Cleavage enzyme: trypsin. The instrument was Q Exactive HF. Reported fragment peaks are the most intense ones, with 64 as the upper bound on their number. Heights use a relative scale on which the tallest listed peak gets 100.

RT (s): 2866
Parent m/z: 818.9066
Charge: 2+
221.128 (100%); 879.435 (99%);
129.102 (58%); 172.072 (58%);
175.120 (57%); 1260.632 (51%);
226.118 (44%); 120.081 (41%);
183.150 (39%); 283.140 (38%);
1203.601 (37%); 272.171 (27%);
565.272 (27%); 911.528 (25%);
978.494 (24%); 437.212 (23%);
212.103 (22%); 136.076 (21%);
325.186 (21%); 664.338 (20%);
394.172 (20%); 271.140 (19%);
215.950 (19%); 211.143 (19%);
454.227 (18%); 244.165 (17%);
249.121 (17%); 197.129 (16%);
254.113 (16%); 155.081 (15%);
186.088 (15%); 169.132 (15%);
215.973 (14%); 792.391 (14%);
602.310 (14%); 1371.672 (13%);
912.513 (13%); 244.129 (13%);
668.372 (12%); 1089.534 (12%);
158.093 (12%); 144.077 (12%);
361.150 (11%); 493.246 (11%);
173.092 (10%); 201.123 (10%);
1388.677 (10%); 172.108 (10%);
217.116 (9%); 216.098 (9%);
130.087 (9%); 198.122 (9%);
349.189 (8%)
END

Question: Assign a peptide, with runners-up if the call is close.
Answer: TFQGPQVSQVQFDR
Probability: 99%

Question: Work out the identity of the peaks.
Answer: 221.13 [a2] | 879.44 [y7] | 175.12 [y1] | 1260.63 [y11] | 226.12 [internal PQ] | 120.08 [immonium F] | 283.14 [internal QGP] | 1203.60 [y10] | 565.27 [y4] | 978.49 [y8] | 437.21 [y3] | 325.19 [internal PQV] | 664.34 [y5] | 249.12 [b2] | 155.08 [internal GP] | 186.09 [internal QG] | 792.39 [y6] | 602.31 [y10++] | 1371.67 [y12-NH3] | 1089.53 [y9-NH3] | 158.09 [y1-NH3] | 1388.68 [y12] | 216.10 [internal SQ] | 198.12 [internal PQ-CO] | 349.19 [a3]